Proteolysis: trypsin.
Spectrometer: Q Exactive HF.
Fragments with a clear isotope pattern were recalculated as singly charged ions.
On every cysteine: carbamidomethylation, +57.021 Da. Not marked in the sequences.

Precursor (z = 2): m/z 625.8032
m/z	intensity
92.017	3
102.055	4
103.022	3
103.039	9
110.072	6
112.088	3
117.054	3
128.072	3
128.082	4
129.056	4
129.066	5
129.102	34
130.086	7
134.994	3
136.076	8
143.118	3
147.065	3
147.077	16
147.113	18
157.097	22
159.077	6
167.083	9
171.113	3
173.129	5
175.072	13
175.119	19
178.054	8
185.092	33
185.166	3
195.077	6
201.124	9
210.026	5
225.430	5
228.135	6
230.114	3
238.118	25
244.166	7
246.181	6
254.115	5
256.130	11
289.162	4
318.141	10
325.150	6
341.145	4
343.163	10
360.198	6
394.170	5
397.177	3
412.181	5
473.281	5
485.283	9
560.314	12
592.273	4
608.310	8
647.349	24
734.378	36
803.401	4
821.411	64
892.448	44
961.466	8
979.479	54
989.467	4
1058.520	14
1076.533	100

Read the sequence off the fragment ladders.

Precursor neutral mass is 1249.592 Da (m/z 625.8032, charge state 2+).

y ions: C-terminus first, starting mass water plus a proton (19.018):
y1 175.119: +156.101 = R
y2 289.162: +114.043 = N
y3 360.198: +71.036 = A
y4 473.281: +113.083 = L/I
y5 560.314: +87.033 = S
y6 647.349: +87.035 = S
y7 734.378: +87.029 = S
y8 821.411: +87.033 = S
y9 892.448: +71.037 = A
y10 979.479: +87.031 = S
y11 1076.533: +97.054 = P
From the last y ion up to MH+: 174.07 = a mass that would fit S + S

So far the sequence reads <174.07>PSASSSSLANR, with masses in place of the unread parts. Any L could be I.

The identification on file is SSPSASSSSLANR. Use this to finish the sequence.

The gap of 174.07 is SS, calculated 174.064.
Total: 1249.590 Da calculated, 1249.592 Da from the precursor.

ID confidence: 99%
Fragment assignments: 1076.533: y11, 821.411: y8, 979.479: y10, 892.448: y9, 734.378: y7, 185.092: internal SP, 238.118: internal PSA-H2O, 647.349: y6, 157.097: internal SP-CO, 175.119: y1, 147.077: a2, 1058.520: y11-H2O, 175.072: b2, 560.314: y5, 256.130: internal PSA, 343.163: internal SPSA, 201.124: internal SL, 167.083: internal SP-H2O, 961.466: y10-H2O, 360.198: y3, 159.077: internal SA, 473.281: y4, 173.129: internal SL-CO, 254.115: b3-H2O, 412.181: b5-H2O, 341.145: b4-H2O, 289.162: y2, 803.401: y8-H2O, 112.088: immonium R-NH3